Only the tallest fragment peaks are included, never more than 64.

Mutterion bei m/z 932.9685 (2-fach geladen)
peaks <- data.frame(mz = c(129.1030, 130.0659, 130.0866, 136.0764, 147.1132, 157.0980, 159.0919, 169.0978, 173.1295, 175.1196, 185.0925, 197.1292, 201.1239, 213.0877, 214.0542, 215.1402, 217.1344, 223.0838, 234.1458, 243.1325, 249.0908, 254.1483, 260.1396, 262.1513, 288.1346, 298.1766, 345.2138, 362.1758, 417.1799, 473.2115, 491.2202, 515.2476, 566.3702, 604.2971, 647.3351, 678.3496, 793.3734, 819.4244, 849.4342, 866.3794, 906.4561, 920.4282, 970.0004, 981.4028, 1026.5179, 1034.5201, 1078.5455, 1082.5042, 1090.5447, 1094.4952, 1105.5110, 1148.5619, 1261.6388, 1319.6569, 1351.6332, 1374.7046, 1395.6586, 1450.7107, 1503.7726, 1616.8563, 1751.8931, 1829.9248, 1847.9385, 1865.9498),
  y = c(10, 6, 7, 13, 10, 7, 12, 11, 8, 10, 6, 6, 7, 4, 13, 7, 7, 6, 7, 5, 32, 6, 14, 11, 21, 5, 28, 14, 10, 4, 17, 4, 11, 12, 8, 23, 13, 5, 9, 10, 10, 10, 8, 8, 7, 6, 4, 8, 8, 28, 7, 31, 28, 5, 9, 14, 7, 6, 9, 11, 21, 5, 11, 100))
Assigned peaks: 147.1132: y1; 345.2138: y3; 678.3496: y6; 793.3734: y7; 906.4561: y8; 1034.5201: y9; 1148.5619: y10; 1261.6388: y11; 1503.7726: y13; 1616.8563: y14; 249.0908: b2; 362.1758: b3; 491.2202: b4; 604.2971: b5; 129.1030: y1-H2O; 130.0866: y1-NH3; 185.0925: b2-CH4SO; 298.1766: b3-CH4SO; 473.2115: b4-H2O
Candidate: TM[+15.9949]LELLNQLDGFEPTK (99%)
Mods: oxidation on M2 | Formula: C82H133N19O28S | Precursor mass error: -3.4 ppm | Explained intensity: 35% | Cleavages seen: 11 of 15 | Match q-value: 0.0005

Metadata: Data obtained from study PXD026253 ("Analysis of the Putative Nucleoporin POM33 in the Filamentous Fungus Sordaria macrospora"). The biological material was derived from Sordaria macrospora. Proteolytic enzyme: trypsin. These spectra were measured on Q Exactive HF. Fragment peaks have been charge-reduced to 1+ wherever their charge could be determined.